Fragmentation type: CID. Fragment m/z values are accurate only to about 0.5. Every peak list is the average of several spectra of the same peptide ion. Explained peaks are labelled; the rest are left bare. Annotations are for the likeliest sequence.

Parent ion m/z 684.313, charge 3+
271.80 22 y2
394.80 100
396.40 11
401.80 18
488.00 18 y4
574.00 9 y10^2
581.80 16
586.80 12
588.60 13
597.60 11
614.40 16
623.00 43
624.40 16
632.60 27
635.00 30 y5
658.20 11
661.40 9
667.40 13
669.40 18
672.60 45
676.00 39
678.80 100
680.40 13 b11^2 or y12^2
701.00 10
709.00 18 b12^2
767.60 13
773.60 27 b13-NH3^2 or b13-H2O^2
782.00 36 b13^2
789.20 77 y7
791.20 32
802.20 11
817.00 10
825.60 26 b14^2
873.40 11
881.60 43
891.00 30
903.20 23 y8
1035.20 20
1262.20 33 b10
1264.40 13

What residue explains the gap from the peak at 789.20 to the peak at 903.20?
The difference is 114.00, which corresponds to asparagine (N), residue mass 114.04.

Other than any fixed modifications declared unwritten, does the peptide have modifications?
Nope.

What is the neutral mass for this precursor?
Mass (neutral) 2049.917 Da, computed as (m/z − 1.00728) × 3.

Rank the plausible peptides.
YHIYNVDENNPGFSEPR
Posterior probability: 99%

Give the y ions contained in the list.
y2, y4, y5, y7, y8 and y10.

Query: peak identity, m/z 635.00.
m/z 635.00 is identified as y5, representing the last 5 residues (FSEPR), charge 1+.

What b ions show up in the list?
b10, b12, b13 and b14.